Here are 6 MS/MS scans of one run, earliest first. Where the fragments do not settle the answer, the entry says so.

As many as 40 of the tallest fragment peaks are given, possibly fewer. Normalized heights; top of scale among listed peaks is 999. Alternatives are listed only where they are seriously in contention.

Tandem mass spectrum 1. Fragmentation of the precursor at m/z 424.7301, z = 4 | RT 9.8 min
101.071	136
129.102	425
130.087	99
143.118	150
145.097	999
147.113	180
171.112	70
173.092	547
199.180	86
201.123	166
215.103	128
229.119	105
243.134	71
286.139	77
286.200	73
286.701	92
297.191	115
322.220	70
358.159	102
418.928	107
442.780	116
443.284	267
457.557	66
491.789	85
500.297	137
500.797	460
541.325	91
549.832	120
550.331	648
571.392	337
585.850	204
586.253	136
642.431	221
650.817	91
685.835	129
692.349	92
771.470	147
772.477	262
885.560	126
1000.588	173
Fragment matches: 147.113 = y1+ +K | 685.835 = y13++ | 457.557 = y13+++ | 129.102 = y1-H2O+ | 130.087 = y1-NH3+ | 201.123 = y2-NH3+ | 199.180 = a2+ | 101.071 = immonium Q
Assignment: ILVAKMGQDGHDRGAK, low

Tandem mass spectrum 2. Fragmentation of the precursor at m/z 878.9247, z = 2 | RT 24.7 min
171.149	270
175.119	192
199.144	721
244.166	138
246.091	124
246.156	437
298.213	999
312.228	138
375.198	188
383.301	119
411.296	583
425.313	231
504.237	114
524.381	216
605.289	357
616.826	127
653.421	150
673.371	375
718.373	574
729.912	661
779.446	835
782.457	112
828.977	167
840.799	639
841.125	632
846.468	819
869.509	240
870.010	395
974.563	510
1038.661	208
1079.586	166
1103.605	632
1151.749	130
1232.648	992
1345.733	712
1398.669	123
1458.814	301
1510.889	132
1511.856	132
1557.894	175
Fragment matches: 244.166 = y2+ +PK | 1079.586 = y9+ | 1398.669 = y12+ +DTC | 246.091 = b2+ +NM
Assignment: NMLDTCPDGFKYKPK, fairly high
Looks chimeric with: VVVLLEEKKLTEEAR [z=2] - 175.119 = y1+ | 199.144 = b2+ | 246.156 = y2+ | 298.213 = b3+ | 375.198 = y3+ | 411.296 = b4+ | 504.237 = y4+ | 524.381 = b5+ | 605.289 = y5+ | 653.421 = b6+ | 718.373 = y6+ | 846.468 = y7+ | 974.563 = y8+ | 1038.661 = b9+ | 1103.605 = y9+ | 1232.648 = y10+ | 1345.733 = y11+ | 1458.814 = y12+ | 1557.894 = y13+

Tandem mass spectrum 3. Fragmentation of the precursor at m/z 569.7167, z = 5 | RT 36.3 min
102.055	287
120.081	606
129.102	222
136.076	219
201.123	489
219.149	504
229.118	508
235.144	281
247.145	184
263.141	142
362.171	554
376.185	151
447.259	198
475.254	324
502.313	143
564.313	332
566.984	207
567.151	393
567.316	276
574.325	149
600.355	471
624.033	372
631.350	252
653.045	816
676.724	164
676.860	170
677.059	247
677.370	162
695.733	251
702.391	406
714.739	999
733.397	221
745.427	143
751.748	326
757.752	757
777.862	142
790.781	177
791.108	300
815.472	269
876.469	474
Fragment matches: 502.313 = y4+ | 631.350 = y5+ +E | 702.391 = y6+ +A | 815.472 = y7+ +L | 600.355 = y16+++ | 624.033 = y17+++ +A | 653.045 = y18+++ +S | 676.724 = y19+++ +A | 695.733 = y20+++ +G | 714.739 = y21+++ +G | 757.752 = y22+++ +E | 790.781 = y23+++ +V | 247.145 = b2+ +VF | 362.171 = b3+ +D | 475.254 = b4+ +L | 574.325 = b5+ +V | 677.370 = b20+++ | 219.149 = a2+ | 447.259 = a4+ | 201.123 = SL internal | 229.118 = DL internal | 376.185 = FDL internal | 102.055 = immonium E | 120.081 = immonium F | 677.059 = y19+++ isotope
Assignment: VFDLVEGGASAASLREKVSLLAEKAQR, high

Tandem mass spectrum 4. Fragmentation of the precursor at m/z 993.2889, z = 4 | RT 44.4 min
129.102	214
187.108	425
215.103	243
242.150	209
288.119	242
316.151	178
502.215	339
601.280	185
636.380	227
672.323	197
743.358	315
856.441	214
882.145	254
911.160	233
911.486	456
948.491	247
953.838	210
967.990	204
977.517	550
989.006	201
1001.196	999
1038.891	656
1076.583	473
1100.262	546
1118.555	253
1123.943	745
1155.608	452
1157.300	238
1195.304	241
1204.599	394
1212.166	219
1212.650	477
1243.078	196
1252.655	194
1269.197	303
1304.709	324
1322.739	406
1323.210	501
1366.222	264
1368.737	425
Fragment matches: 636.380 = y11++ | 882.145 = y23+++ | 1366.222 = y24++ +S | 953.838 = y25+++ +Q | 977.517 = y26+++ +A | 1001.196 = y27+++ +A | 1038.891 = y28+++ +L | 1076.583 = y29+++ +L | 1100.262 = y30+++ +A | 1123.943 = y31+++ +A | 1195.304 = y33+++ +DV | 215.103 = b2+ +DV | 316.151 = b3+ +T | 502.215 = b5+ +AD | 601.280 = b6+ +V | 672.323 = b7+ +A | 743.358 = b8+ +A | 856.441 = b9+ +L | 187.108 = a2+ | 242.150 = LQ internal | 288.119 = TAD internal
Assignment: DVTADVAALLAAQSPSVQKEFEQGKDVGSIRTLQLER, fairly high

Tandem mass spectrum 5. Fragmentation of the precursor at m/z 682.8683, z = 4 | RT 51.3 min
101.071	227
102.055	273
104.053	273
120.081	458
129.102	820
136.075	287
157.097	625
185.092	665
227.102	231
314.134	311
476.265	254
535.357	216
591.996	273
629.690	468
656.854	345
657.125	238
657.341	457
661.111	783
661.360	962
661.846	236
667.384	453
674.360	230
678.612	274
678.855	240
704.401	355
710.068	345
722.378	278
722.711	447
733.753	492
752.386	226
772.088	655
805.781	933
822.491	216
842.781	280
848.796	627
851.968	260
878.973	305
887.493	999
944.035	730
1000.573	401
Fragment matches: 851.968 = y14++ | 887.493 = y15++ +A | 591.996 = y15+++ | 944.035 = y16++ +I | 629.690 = y16+++ | 1000.573 = y17++ +L | 667.384 = y17+++ | 710.068 = y18+++ +Q | 733.753 = y19+++ +A | 772.088 = y20+++ +D | 805.781 = y21+++ +T | 848.796 = y22+++ +E | 661.111 = y23++++ +P | 185.092 = b2+ +SP | 314.134 = b3+ +E | 878.973 = y15-NH3++ | 157.097 = a2+ | 678.612 = p-NH3++++ | 227.102 = PE internal | 101.071 = immonium Q | 102.055 = immonium E | 120.081 = immonium F | 661.360 = y23++++ isotope
Assignment: SPETDAQLIAENVAVQLERRVSFR, fairly high

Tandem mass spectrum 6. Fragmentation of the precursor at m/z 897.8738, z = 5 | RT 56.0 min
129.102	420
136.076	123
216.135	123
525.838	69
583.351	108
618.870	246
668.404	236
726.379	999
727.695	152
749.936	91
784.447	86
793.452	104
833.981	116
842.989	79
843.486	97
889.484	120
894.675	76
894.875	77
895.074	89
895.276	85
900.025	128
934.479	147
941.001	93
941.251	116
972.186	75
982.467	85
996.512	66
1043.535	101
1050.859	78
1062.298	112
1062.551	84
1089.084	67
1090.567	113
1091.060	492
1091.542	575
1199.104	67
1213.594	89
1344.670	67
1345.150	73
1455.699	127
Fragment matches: 726.379 = y6+ | 727.695 = y19+++ | 1050.859 = y27+++ | 525.838 = b9++ | 583.351 = b10++ +D | 618.870 = b11++ +A | 668.404 = b12++ +V | 749.936 = b13++ +Y | 793.452 = b14++ +S | 842.989 = b15++ +V | 784.447 = b14-H2O++ | 833.981 = b15-H2O++ | 216.135 = SK internal | 136.076 = immonium Y | 843.486 = b15++ isotope
Assignment: KLEVRTPLIDAVYSVLYESKPPMEALAELMTRDPRPELD, fairly high

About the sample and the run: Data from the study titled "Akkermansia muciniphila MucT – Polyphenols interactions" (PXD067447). Sample source (organism): Akkermansia muciniphila ATCC BAA-835. The sample: strain: MucT (ATCC BAA-835); material: cells; medium: basal medium; treatment: vehicle control; time: 12 h. The digestion used trypsin. The instrument was Orbitrap Exploris 480, and the fragmentation method was HCD.